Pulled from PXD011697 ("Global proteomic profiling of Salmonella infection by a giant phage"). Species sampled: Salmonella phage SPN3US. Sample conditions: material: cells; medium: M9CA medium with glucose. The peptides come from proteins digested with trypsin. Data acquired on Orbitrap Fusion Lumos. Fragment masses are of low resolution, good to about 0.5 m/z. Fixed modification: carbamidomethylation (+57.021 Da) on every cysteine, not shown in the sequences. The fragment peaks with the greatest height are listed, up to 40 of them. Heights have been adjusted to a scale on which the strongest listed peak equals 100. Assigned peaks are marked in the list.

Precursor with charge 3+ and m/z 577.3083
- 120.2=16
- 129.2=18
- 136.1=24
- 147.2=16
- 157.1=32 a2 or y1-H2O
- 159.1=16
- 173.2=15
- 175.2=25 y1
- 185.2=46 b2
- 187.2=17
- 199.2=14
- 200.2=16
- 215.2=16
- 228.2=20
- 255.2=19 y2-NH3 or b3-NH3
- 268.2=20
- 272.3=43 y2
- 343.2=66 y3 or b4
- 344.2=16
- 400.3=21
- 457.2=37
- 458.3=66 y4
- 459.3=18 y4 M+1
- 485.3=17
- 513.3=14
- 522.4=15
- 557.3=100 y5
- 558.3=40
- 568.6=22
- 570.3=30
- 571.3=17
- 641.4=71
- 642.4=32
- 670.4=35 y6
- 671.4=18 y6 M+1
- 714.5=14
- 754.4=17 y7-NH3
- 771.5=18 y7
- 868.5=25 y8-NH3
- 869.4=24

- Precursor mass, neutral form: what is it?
  Applying (m/z − 1.00728) × 3 yields 1728.903 Da.

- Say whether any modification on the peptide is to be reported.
  No, there is none to report.

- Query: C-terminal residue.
  The residue is arginine (R).

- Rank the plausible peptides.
  - IASAQSSVTNTLVDAPR, 99%

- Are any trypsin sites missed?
  None were missed.

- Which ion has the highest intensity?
  That peak, m/z 557.3, is y5: the last 5 residues (VDAPR), charge 1+.

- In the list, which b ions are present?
  b2.

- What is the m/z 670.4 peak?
  The peak at m/z 670.4 belongs to y6, i.e. the last 6 residues (LVDAPR), charge 1+.